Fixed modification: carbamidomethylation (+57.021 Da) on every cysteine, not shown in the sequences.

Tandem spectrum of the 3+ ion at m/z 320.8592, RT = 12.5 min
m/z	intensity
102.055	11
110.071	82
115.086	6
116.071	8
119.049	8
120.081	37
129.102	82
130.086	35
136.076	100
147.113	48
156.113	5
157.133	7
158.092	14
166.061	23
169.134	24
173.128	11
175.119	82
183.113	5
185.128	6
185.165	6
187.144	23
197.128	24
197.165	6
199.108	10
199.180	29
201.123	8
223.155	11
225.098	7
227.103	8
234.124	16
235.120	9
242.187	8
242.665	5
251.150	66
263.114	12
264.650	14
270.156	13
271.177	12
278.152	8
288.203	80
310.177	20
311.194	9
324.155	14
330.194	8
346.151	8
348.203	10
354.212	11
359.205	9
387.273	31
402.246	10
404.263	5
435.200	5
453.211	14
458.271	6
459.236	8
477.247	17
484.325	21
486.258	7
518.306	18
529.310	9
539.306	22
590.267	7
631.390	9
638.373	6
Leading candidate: IHPEPVIR
Chance of being right: 99%
Also possible: nothing close
Formula: C44H73N13O11; Calculated mass: 959.5553 Da; Share of listed intensity explained: 38%; Bonds covered: 6 of 7; Observed mass: 959.556 Da; Residues the ladder does not order: I1-H2
Peaks accounted for:
imm. E	102.055
imm. H	110.071
y1-NH3	158.092
y1	175.119
a2	223.155
y4²⁺	242.665
b2	251.150
y2-NH3	271.177
y2	288.203
internal-PEP	324.155
b3-H2O	330.194
b3	348.203
y3	387.273
b4-H2O	459.236
b4	477.247
y4	484.325

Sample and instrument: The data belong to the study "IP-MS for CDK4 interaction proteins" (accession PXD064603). Organism of origin: Homo sapiens. Recorded for this sample: strain: HEK-293T; material: cells; genotype: Flag empty vector; treatment: anti-Flag immunoprecipitation; time: 48 h after transfection; extract: Flag M2-agarose pull-down, SDS-PAGE. Cleavage enzyme: trypsin. The measurements used Orbitrap Fusion Lumos as the mass spectrometer and HCD for fragmentation.